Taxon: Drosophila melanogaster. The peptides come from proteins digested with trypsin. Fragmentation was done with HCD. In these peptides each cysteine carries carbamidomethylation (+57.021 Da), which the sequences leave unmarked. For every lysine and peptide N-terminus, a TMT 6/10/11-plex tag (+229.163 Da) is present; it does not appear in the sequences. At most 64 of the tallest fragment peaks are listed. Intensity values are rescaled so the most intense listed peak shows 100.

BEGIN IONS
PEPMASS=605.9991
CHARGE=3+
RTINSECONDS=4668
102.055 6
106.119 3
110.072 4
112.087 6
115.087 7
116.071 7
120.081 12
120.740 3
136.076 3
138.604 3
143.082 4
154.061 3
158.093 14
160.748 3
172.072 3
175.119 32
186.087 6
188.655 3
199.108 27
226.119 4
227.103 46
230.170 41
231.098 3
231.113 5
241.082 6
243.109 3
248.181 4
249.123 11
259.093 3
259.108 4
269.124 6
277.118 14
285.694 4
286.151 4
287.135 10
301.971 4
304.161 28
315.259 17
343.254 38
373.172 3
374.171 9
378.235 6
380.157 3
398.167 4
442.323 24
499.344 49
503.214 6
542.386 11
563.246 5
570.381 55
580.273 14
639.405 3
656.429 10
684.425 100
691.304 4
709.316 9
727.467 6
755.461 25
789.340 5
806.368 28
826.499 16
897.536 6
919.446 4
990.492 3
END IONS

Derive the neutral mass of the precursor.
Mass (neutral) 1814.975 Da, computed as (m/z − 1.00728) × 3.

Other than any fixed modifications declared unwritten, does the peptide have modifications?
No, there is none to report.

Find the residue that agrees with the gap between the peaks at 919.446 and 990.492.
Gap of 71.046 observed, consistent with residue mass 71.037 for alanine (A).

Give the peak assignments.
* 102.06 = imm E
* 112.09 = imm R-NH3
* 115.09 = int AA-CO
* 120.08 = imm F
* 143.08 = int AA
* 158.09 = y1-NH3
* 175.12 = y1
* 186.09 = int AN
* 199.11 = int PE-CO
* 227.10 = int PE
* 230.17 = cleaved tag
* 231.10 = int EE-CO
* 241.08 = int EE-H2O
* 243.11 = int GAN
* 249.12 = int EF-CO
* 259.09 = int EE
* 259.11 = int EF-H2O
* 277.12 = int EF
* 286.15 = y2-H2O
* 287.14 = y2-NH3
* 304.16 = y2
* 315.26 = a1
* 343.25 = b1
* 374.17 = int PEF
* 442.32 = b2
* 499.34 = b3
* 503.21 = int PEFE
* 542.39 = a4
* 563.25 = y4-NH3
* 570.38 = b4
* 580.27 = y4
* 656.43 = a5
* 684.43 = b5
* 691.30 = y5-H2O
* 709.32 = y5
* 727.47 = a6
* 755.46 = b6
* 789.34 = y6-NH3
* 806.37 = y6
* 826.50 = b7
* 897.54 = b8
* 919.45 = y7
* 990.49 = y8

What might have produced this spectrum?
IVGANAAALPEFEER [99%]

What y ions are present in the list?
y1, y2, y4, y5, y6, y7 and y8.